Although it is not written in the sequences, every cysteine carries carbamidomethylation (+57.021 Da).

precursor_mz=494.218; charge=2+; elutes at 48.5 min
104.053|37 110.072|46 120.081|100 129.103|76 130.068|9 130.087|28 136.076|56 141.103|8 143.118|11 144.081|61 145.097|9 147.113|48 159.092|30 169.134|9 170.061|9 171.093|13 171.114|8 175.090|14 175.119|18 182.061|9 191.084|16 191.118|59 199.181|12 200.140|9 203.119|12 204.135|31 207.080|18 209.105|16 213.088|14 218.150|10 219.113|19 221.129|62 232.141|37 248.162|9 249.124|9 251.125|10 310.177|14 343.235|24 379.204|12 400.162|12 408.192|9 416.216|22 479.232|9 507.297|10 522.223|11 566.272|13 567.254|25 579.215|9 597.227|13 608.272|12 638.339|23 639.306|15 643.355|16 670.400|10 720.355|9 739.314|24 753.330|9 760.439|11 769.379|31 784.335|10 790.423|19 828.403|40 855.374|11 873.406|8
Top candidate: TFMEMNSK
Conf.: 0.95
Also possible: none
PTMs: none
Share of listed intensity explained: 29%
Backbone bonds with an ion: 4 of 7
From protein: Serine/threonine protein phosphatase 2A regulatory subunit (101735318, A0A8R2AG70)
Location: 407-414
Taxon: Bombyx mori
Precursor neutral mass: 986.421 Da
Interpreted peaks:
| m/z | ion |
|---|---|
| 147.113 | y1+ |
| 479.232 | y4+ |
| 608.272 | y5+ |
| 739.314 | y6+ |
| 249.124 | b2+ |
| 129.103 | y1-H2O+ |
| 130.087 | y1-NH3+ |
| 221.129 | a2+ |
| 104.053 | imm M |
| 120.081 | imm F |

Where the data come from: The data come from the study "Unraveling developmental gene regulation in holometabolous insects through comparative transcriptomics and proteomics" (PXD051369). The sample comes from Bombyx mori. Experimental condition: material: whole animal; time: pupa, day 3 post-pupation; stage: pupa. The peptides come from proteins digested with trypsin. Fragmentation by HCD; spectra measured on Orbitrap Exploris 480.